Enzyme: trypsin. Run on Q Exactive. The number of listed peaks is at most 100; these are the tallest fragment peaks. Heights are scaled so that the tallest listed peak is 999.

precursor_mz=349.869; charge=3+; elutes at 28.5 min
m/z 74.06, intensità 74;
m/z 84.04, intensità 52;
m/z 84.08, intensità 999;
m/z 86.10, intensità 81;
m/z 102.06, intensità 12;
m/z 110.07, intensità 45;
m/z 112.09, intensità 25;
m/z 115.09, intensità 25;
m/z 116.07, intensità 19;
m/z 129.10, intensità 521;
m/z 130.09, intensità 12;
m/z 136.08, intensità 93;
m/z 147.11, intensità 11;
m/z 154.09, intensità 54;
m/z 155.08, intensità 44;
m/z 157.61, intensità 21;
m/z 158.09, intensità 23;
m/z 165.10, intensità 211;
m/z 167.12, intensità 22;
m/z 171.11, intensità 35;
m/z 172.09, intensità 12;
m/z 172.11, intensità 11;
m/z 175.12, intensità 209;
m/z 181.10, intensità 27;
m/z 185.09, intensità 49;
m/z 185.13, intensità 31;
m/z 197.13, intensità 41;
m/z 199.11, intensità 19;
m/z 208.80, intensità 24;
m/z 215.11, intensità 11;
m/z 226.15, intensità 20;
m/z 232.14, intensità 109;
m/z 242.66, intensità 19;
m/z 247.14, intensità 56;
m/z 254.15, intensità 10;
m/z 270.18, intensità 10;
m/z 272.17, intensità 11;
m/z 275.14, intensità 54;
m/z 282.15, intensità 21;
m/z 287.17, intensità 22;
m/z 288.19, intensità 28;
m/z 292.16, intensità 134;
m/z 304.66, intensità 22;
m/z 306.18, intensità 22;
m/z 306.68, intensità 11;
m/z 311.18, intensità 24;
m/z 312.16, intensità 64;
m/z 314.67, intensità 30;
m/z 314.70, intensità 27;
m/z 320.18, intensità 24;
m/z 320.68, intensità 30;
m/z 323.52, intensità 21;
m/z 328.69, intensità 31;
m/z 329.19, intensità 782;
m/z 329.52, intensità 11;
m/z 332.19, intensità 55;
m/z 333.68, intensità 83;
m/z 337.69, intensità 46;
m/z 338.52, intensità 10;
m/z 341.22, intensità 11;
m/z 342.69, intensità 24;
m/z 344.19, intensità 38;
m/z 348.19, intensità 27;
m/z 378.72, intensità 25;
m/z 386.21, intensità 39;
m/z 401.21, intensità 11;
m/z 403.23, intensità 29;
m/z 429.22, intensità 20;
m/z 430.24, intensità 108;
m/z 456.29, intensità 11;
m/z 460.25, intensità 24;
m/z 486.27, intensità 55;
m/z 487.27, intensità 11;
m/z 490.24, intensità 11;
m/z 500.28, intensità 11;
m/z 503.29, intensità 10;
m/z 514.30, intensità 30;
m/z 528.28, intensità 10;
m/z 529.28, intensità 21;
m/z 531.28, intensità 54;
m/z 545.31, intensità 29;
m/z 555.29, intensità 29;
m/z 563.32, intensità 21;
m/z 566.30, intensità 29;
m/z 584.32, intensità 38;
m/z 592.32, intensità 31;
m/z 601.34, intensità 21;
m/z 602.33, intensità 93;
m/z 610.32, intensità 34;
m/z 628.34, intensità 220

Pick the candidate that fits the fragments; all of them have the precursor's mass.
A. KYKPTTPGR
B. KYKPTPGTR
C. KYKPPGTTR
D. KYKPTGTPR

The answer is A. Matched b and y ion counts: 11 for A, 8 for B, 7 for C and 9 for D.

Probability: 99%
Ions assigned:
* 74.06 = imm. T
* 84.08 = imm. K-NH3
* 112.09 = imm. R-NH3
* 136.08 = imm. Y
* 158.09 = y1-NH3
* 165.10 = y3²⁺
* 175.12 = y1
* 215.11 = y2-NH3
* 232.14 = y2
* 275.14 = b2-NH3
* 292.16 = b2
* 311.18 = y3-H2O
* 312.16 = y3-NH3
* 314.67 = y6²⁺
* 329.19 = y3
* 344.19 = precursor-NH3³⁺
* 378.72 = y7²⁺
* 403.23 = b3-NH3
* 430.24 = y4
* 460.25 = y8²⁺
* 500.28 = b4-NH3
* 531.28 = y5
* 610.32 = y6-H2O
* 628.34 = y6